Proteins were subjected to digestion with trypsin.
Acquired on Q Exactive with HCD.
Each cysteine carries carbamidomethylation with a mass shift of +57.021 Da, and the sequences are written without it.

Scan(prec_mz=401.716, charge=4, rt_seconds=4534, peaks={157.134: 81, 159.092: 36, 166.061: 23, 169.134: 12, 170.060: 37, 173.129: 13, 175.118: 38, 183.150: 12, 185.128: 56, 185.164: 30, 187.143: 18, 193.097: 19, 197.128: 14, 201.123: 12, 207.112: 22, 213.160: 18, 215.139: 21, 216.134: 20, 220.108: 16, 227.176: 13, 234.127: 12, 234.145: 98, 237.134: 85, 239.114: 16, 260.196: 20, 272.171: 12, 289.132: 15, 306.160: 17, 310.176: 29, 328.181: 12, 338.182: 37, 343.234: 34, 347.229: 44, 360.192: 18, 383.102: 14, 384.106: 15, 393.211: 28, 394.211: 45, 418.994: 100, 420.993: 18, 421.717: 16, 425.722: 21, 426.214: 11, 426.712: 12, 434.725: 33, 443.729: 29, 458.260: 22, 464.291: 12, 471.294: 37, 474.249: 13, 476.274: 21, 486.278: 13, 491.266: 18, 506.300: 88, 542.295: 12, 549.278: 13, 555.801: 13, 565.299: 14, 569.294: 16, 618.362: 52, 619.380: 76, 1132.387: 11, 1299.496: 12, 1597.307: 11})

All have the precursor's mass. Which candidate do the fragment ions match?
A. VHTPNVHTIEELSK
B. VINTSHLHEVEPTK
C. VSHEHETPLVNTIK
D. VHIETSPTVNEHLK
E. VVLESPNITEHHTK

Best fit: A
Matched b and y ions per candidate: 8 for A, 2 for B, 1 for C, 2 for D and 0 for E.

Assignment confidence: secure
Fragment annotation:
y2	234.145
b2	237.134
y3	347.229
b3	338.182
b8-H2O^2+	434.725
b8^2+	443.729
b7^2+	393.211
y4-H2O	458.260
y4	476.274
y2-H2O	216.134
b9-H2O^2+	491.266
b5	549.278